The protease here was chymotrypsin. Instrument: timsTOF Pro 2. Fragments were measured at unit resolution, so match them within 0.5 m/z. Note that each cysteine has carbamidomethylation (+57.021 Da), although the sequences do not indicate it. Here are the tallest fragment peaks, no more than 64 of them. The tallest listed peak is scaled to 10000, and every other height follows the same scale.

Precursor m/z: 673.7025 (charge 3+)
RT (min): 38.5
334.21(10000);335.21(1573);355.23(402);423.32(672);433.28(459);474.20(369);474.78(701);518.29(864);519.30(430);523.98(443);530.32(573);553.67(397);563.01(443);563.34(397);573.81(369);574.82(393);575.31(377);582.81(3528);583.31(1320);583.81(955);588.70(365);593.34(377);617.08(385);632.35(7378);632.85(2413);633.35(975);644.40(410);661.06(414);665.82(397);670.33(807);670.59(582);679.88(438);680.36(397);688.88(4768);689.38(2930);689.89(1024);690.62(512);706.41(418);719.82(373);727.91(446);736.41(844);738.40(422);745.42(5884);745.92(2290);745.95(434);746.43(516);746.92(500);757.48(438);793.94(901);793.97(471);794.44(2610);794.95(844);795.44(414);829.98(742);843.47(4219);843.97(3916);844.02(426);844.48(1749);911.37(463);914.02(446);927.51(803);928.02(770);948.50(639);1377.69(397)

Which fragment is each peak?
y3 +PAF 334.21
y4 +V 433.28
y5 +P 530.32
b5 593.34
b6 +L 706.41
b9 +AGN 948.50
b9++ 474.78
b10++ +S 518.29
b11++ +E 582.81
b12++ +V 632.35
b13++ +I 688.88
b14++ +L 745.42
b15++ +P 793.94
b16++ +V 843.47
b18++ +PA 927.51
b5-H2O 575.31
b14-H2O++ 736.41

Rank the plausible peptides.
RHIADLAGNSEVILPVPAF (confident, 99%)

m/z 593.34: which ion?
Ion: b5. m/z: 593.34. Corresponds to the first 5 residues (RHIAD), charge 1+.